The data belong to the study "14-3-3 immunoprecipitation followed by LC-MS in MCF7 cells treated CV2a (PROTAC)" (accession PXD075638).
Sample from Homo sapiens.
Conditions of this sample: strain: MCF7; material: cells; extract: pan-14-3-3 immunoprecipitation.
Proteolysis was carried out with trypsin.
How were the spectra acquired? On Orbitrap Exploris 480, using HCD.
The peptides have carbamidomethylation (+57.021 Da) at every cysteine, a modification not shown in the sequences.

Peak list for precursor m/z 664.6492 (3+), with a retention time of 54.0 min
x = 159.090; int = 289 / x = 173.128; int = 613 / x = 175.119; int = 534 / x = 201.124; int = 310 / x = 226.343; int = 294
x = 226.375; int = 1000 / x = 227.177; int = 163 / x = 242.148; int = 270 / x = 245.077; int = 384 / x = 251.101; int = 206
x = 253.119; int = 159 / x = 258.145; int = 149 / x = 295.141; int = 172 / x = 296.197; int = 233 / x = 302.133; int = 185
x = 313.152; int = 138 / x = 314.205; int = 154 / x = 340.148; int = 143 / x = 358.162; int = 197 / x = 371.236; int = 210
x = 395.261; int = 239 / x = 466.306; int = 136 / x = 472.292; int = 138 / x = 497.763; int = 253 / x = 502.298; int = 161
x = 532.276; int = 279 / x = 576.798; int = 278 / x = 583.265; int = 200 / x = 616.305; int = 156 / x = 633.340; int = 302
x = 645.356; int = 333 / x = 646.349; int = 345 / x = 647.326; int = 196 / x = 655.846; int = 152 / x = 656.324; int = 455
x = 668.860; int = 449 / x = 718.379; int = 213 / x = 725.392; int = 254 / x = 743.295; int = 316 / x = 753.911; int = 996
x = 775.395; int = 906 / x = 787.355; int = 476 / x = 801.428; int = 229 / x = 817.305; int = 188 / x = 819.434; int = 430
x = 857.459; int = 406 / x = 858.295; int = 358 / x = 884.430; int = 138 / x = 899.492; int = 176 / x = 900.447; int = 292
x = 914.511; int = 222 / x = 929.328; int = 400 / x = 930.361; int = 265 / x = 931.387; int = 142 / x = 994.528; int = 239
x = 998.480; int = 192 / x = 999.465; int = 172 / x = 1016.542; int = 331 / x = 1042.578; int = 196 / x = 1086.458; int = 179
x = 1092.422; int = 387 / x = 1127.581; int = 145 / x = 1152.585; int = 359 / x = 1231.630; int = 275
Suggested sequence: FGHPCSMLSSLGSEVVER
Estimated probability: 90%
Mods: only the fixed ones
Formula: C84H134N24O28S2
Monoisotopic mass: 1990.9241 Da
Mass error: +0.8 ppm
Share of listed intensity explained: 12%
Organism: Homo sapiens
Neutral mass: 1990.926 Da
Peaks accounted for:
x = 159.090; int = 289; id = ? / x = 173.128; int = 613; id = ? / x = 175.119; int = 534; id = y1 / x = 201.124; int = 310; id = ? / x = 226.343; int = 294; id = ?
x = 226.375; int = 1000; id = ? / x = 227.177; int = 163; id = ? / x = 242.148; int = 270; id = ? / x = 245.077; int = 384; id = ? / x = 251.101; int = 206; id = ?
x = 253.119; int = 159; id = ? / x = 258.145; int = 149; id = ? / x = 295.141; int = 172; id = ? / x = 296.197; int = 233; id = ? / x = 302.133; int = 185; id = ?
x = 313.152; int = 138; id = ? / x = 314.205; int = 154; id = ? / x = 340.148; int = 143; id = ? / x = 358.162; int = 197; id = ? / x = 371.236; int = 210; id = ?
x = 395.261; int = 239; id = ? / x = 466.306; int = 136; id = ? / x = 472.292; int = 138; id = ? / x = 497.763; int = 253; id = ? / x = 502.298; int = 161; id = y4
x = 532.276; int = 279; id = ? / x = 576.798; int = 278; id = ? / x = 583.265; int = 200; id = ? / x = 616.305; int = 156; id = ? / x = 633.340; int = 302; id = ?
x = 645.356; int = 333; id = ? / x = 646.349; int = 345; id = ? / x = 647.326; int = 196; id = ? / x = 655.846; int = 152; id = ? / x = 656.324; int = 455; id = ?
x = 668.860; int = 449; id = ? / x = 718.379; int = 213; id = y6 / x = 725.392; int = 254; id = ? / x = 743.295; int = 316; id = ? / x = 753.911; int = 996; id = ?
x = 775.395; int = 906; id = y7 / x = 787.355; int = 476; id = ? / x = 801.428; int = 229; id = ? / x = 817.305; int = 188; id = b7 / x = 819.434; int = 430; id = ?
x = 857.459; int = 406; id = ? / x = 858.295; int = 358; id = ? / x = 884.430; int = 138; id = ? / x = 899.492; int = 176; id = ? / x = 900.447; int = 292; id = ?
x = 914.511; int = 222; id = ? / x = 929.328; int = 400; id = ? / x = 930.361; int = 265; id = ? / x = 931.387; int = 142; id = ? / x = 994.528; int = 239; id = ?
x = 998.480; int = 192; id = ? / x = 999.465; int = 172; id = ? / x = 1016.542; int = 331; id = ? / x = 1042.578; int = 196; id = ? / x = 1086.458; int = 179; id = b10-18
x = 1092.422; int = 387; id = ? / x = 1127.581; int = 145; id = ? / x = 1152.585; int = 359; id = ? / x = 1231.630; int = 275; id = ?